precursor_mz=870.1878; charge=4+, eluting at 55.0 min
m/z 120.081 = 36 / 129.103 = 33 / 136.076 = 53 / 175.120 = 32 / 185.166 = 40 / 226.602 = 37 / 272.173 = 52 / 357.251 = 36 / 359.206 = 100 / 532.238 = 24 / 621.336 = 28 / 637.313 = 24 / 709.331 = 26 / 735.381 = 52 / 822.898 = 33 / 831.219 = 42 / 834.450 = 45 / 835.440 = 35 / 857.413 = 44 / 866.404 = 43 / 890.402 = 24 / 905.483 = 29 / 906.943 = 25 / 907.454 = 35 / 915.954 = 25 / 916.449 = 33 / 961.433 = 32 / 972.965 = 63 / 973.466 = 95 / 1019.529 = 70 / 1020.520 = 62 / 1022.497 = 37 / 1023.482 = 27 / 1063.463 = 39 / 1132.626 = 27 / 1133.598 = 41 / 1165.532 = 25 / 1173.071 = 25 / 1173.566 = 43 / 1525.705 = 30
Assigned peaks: y1 = 175.12; y2 = 272.17; y3 = 359.21; y5 = 621.34; y6 = 735.38; y7 = 834.45; y8 = 905.48; y9 = 1019.53; y10 = 1132.63; b9 = 1063.46; b9 2+ = 532.24; b11 2+ = 637.31; b13 2+ = 709.33; b15 2+ = 822.90; b16 2+ = 866.40; b17 2+ = 915.95; b19 2+ = 972.97; b20 2+ = 1022.50; b23 2+ = 1173.07; b16-H2O 2+ = 857.41; b17-H2O 2+ = 906.94; immonium Y = 136.08; b17 2+ iso1 = 916.45; b19 2+ iso1 = 973.47; b23 2+ iso1 = 1173.57
Proposed sequence: RSAEYM(ox)THAPLGSLNSVGGVATEINAVNYVSPR as its M+1 isotope, tentative or RSAEYM(ox)THAPLGSLNSVGGVATEIN(deam)AVNYVSPR, tentative
Either deamidation, or the instrument picked a heavier isotope.
Source protein: Photosystem II CP43 reaction center protein (psbC, P56778)
Protein positions: 391-423
Taxon: Arabidopsis thaliana

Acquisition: The material is from Arabidopsis thaliana. Conditions of this sample: strain: Col-0; genotype: wild type; treatment: 15N metabolic labelling. Proteins were digested with trypsin. Spectra from Orbitrap Exploris 240, fragmentation method HCD.